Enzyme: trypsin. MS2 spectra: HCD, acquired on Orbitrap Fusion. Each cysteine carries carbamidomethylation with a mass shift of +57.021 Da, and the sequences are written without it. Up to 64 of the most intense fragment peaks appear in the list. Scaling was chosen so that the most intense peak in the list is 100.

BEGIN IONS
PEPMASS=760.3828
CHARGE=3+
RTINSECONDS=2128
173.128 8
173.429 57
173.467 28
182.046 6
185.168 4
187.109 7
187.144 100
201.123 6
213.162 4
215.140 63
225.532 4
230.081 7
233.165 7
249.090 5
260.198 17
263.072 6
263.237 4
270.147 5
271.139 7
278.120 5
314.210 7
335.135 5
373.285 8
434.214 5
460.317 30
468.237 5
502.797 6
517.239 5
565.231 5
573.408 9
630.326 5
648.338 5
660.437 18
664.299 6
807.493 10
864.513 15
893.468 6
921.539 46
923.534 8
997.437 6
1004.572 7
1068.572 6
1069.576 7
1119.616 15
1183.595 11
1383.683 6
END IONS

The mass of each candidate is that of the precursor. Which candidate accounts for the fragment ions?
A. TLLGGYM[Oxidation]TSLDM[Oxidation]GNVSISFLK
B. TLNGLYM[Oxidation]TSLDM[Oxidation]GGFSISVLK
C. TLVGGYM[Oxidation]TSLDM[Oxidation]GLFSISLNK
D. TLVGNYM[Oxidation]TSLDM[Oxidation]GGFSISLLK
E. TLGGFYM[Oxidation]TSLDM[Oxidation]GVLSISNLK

Choose D, TLVGNYM[Oxidation]TSLDM[Oxidation]GGFSISLLK. Match counts for b and y ions: 2 for A, 2 for B, 3 for C, 14 for D and 2 for E.

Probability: 0.99
Fragment annotation: y2 +LK at 260.198, y3 +L at 373.285, y3++ at 187.144, y4 +S at 460.317, y5 +I at 573.408, y6 +S at 660.437, y7 +F at 807.493, y8 +G at 864.513, y9 +G at 921.539, y10 +M[Oxidation] at 1068.572, y11 +D at 1183.595, b2 +TL at 215.140, b3 +V at 314.210, b6 +GNY at 648.338, b5-NH3 at 468.237, b6-H2O at 630.326, int. SL-CO at 173.128, int. SL at 201.123, int. LV at 213.162, int. M[Oxidation]T at 249.090, int. DM[Oxidation] at 263.072, int. VGN at 271.139, int. GNY at 335.135, y10 iso1 at 1069.576